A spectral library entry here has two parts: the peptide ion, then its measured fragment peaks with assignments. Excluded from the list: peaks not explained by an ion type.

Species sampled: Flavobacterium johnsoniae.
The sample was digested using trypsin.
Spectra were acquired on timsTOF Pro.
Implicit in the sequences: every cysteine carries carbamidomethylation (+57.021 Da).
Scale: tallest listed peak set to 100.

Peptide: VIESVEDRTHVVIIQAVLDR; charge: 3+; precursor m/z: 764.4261
342.200 2 b3;
403.232 1 y3;
502.300 2 y4;
510.287 1 b5-H2O;
528.300 1 b5;
573.338 7 y5;
583.797 5 b10++;
701.390 5 y6;
795.944 6 b14++;
814.480 7 y7;
895.501 4 b16++;
927.566 5 y8;
1026.624 2 y9;
1265.646 16 b11;
1364.715 14 b12;
1763.973 6 y15;
1950.083 6 y17;
2079.121 23 y18;
2291.282 100 p
How sure: 99%